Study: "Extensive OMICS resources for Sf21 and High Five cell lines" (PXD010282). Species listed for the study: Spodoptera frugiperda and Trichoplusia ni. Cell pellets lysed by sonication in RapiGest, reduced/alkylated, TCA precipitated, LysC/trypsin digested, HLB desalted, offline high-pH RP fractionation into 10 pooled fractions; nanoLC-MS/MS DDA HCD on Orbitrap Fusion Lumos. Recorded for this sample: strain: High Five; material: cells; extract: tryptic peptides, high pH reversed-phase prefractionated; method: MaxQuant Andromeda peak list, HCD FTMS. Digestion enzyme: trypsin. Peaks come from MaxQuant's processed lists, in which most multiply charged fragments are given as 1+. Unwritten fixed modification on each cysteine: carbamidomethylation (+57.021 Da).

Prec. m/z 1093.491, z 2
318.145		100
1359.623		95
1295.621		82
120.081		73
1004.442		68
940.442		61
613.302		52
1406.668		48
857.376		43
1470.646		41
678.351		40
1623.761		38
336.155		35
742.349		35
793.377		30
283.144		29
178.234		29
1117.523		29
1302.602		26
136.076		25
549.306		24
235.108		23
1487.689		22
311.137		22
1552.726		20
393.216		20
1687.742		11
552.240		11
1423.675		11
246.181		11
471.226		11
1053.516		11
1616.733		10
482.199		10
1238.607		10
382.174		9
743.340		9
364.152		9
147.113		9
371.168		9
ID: TSFYAEQGGQIFDEGYM(ox)VK
P(correct): 99%
Mods: oxidation on M17 | Molecular formula: C98H140N22O33S | Calculated monoisotopic mass: 2184.9674 Da | Matched intensity: 90% | Cleavages seen: 14 of 18 | From protein: Alanine--tRNA ligase (LOC113501557, A0A7E5WDQ2) | Position in protein: 534-552 | Order taken from the database: T1-F3, G9-Q10, G15-Y16
Fragment matches:
mz,ion
318.145,b3-H2O
1359.623,y12
1295.621,y12-CH4SO
120.081,immonium F
1004.442,y8
940.442,y8-CH4SO
613.302,y5
857.376,y7
1470.646,y13-NH3
678.351,y6-CH4SO
1623.761,y15-CH4SO
336.155,b3
742.349,y6
793.377,y7-CH4SO
283.144,internal FY-CO
1117.523,y9
1302.602,y11
136.076,immonium Y
549.306,y5-CH4SO
235.108,internal SF
1487.689,y13
311.137,internal FY
1552.726,y14-CH4SO
393.216,y3
1687.742,y15
552.240,b5-H2O
246.181,y2
1616.733,y14
1238.607,y11-CH4SO
382.174,internal FYA
364.152,internal YAE
147.113,y1
371.168,internal QGGQ